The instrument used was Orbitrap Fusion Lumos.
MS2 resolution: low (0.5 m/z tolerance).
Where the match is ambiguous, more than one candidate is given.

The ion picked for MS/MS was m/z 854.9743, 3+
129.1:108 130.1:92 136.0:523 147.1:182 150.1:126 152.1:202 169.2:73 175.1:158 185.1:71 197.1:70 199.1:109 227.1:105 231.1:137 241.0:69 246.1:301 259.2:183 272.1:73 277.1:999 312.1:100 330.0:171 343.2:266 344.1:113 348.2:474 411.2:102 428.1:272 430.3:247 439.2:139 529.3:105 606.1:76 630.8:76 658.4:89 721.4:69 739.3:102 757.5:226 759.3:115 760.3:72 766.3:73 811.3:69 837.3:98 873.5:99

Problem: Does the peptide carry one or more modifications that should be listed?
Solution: Yes, the peptide bears phosphorylation on S3 and phosphorylation on S10.

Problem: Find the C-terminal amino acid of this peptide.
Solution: It is lysine (K).

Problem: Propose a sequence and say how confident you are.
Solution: EES[+79.9663]EDDQNHS[+79.9663]DEDNTEVSPVK (high, 85%); EES[+79.9663]EDDQNHSDEDNT[+79.9663]EVSPVK (very low, 5%); EESEDDQNHS[+79.9663]DEDNT[+79.9663]EVSPVK (very low, 5%)
The doubt is over which residue is modified.

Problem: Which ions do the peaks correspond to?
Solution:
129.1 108 y(1)-H2O
130.1 92 ?
136.0 523 ?
147.1 182 y(1)
150.1 126 ?
152.1 202 ?
169.2 73 ?
175.1 158 ?
185.1 71 ?
197.1 70 ?
199.1 109 ?
227.1 105 ?
231.1 137 a(2)
241.0 69 b(2)-H2O
246.1 301 y(2)
259.2 183 b(2)
272.1 73 ?
277.1 999 ?
312.1 100 ?
330.0 171 ?
343.2 266 y(3)
344.1 113 ?
348.2 474 ?
411.2 102 ?
428.1 272 ?
430.3 247 y(4)
439.2 139 ?
529.3 105 y(5)
606.1 76 ?
630.8 76 ?
658.4 89 y(6)
721.4 69 ?
739.3 102 b(12)-H3PO4(2+)
757.5 226 ?
759.3 115 y(7)
760.3 72 y(7) isotope
766.3 73 ?
811.3 69 ?
837.3 98 ?
873.5 99 y(8)

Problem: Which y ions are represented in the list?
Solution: y1, y2, y3, y4, y5, y6, y7 and y8.

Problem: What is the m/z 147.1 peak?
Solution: mz=147.1; ion=y(1); description=the last residue (K), charge 1+

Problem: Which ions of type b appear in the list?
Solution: b2.